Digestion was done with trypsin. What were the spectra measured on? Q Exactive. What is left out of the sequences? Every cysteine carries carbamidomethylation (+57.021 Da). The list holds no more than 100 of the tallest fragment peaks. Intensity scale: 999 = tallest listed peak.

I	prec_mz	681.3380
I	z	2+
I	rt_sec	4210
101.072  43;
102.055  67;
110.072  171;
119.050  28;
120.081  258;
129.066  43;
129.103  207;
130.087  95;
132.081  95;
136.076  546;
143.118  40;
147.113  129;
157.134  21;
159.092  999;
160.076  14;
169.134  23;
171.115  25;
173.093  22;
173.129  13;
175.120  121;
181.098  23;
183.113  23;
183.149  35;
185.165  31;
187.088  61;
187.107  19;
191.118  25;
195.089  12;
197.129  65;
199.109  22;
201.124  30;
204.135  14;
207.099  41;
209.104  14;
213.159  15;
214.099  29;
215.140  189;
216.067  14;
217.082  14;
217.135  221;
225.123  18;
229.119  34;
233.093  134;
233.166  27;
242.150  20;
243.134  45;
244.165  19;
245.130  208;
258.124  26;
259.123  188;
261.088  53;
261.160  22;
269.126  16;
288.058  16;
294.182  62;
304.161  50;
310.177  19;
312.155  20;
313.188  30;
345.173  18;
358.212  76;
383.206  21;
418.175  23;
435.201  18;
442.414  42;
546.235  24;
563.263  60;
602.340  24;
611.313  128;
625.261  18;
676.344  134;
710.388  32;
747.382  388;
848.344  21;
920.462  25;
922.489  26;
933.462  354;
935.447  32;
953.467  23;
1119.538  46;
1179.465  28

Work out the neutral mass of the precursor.
1360.661 Da, which is the difference m/z − 1.00728 multiplied by 2.

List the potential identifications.
1. ELWWALQMER: probable, 95%

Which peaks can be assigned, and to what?
| m/z | ion |
|---|---|
| 101.072 | Q immonium |
| 102.055 | a1 |
| 159.092 | W immonium |
| 175.120 | y1 |
| 215.140 | a2 |
| 225.123 | b2-H2O |
| 243.134 | b2 |
| 304.161 | y2 |
| 313.188 | ALQ internal |
| 418.175 | y3-NH3 |
| 435.201 | y3 |
| 546.235 | y4-NH3 |
| 563.263 | y4 |
| 676.344 | y5 |
| 747.382 | y6 |
| 933.462 | y7 |
| 1119.538 | y8 |

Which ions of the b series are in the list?
b2.

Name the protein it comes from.
peptidoglycan glycosyltransferase (FUT82_07635, A0AAE6ITC4, Treponema phagedenis), residues 145 to 154; it is shared, with other genes numbering 5.